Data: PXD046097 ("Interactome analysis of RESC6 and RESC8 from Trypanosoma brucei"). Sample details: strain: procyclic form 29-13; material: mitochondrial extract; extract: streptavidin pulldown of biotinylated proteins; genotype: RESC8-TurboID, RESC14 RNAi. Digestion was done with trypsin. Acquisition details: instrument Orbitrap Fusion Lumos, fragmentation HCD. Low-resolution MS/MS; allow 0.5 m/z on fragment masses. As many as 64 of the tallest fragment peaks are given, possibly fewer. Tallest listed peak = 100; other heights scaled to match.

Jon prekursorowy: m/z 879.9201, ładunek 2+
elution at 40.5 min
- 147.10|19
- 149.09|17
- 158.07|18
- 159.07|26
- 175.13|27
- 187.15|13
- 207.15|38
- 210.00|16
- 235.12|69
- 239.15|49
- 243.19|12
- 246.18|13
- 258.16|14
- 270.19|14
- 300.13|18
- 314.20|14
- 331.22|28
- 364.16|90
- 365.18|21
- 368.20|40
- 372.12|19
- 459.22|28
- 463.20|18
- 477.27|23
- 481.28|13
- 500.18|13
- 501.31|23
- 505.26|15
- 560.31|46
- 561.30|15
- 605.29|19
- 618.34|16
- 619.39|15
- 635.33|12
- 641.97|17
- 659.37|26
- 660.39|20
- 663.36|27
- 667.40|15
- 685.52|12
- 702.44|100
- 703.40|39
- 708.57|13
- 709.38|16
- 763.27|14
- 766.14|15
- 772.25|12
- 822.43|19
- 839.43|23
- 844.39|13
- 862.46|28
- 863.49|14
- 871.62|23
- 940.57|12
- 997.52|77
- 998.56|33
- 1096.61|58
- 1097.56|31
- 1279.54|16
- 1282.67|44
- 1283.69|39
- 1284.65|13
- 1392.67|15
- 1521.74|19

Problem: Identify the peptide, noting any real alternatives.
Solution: YAELWVGTHPNC[Carbamidomethyl]PSK 0.99

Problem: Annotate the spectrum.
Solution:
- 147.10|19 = y(1)
- 149.09|17 = unknown
- 158.07|18 = unknown
- 159.07|26 = Imm-W
- 175.13|27 = unknown
- 187.15|13 = unknown
- 207.15|38 = a(2)
- 210.00|16 = unknown
- 235.12|69 = b(2)
- 239.15|49 = unknown
- 243.19|12 = unknown
- 246.18|13 = unknown
- 258.16|14 = unknown
- 270.19|14 = unknown
- 300.13|18 = unknown
- 314.20|14 = y(3)-NH3
- 331.22|28 = y(3)
- 364.16|90 = b(3)
- 365.18|21 = b(3) M+1
- 368.20|40 = unknown
- 372.12|19 = unknown
- 459.22|28 = b(4)-H2O
- 463.20|18 = unknown
- 477.27|23 = b(4)
- 481.28|13 = unknown
- 500.18|13 = unknown
- 501.31|23 = unknown
- 505.26|15 = unknown
- 560.31|46 = unknown
- 561.30|15 = unknown
- 605.29|19 = y(5)
- 618.34|16 = unknown
- 619.39|15 = unknown
- 635.33|12 = a(5)
- 641.97|17 = y(11)++
- 659.37|26 = unknown
- 660.39|20 = unknown
- 663.36|27 = b(5)
- 667.40|15 = unknown
- 685.52|12 = unknown
- 702.44|100 = y(6)
- 703.40|39 = y(6) M+1
- 708.57|13 = unknown
- 709.38|16 = unknown
- 763.27|14 = unknown
- 766.14|15 = unknown
- 772.25|12 = unknown
- 822.43|19 = y(7)-NH3
- 839.43|23 = y(7)
- 844.39|13 = unknown
- 862.46|28 = unknown
- 863.49|14 = unknown
- 871.62|23 = unknown
- 940.57|12 = y(8)
- 997.52|77 = y(9)
- 998.56|33 = y(9) M+1
- 1096.61|58 = y(10)
- 1097.56|31 = y(10) M+1
- 1279.54|16 = unknown
- 1282.67|44 = y(11)
- 1283.69|39 = y(11) M+1
- 1284.65|13 = unknown
- 1392.67|15 = unknown
- 1521.74|19 = unknown

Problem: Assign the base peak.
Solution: m/z 702.44 is identified as y(6), representing the last 6 residues (PNCPSK), charge 1+.

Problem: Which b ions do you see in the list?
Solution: b2, b3, b4 and b5.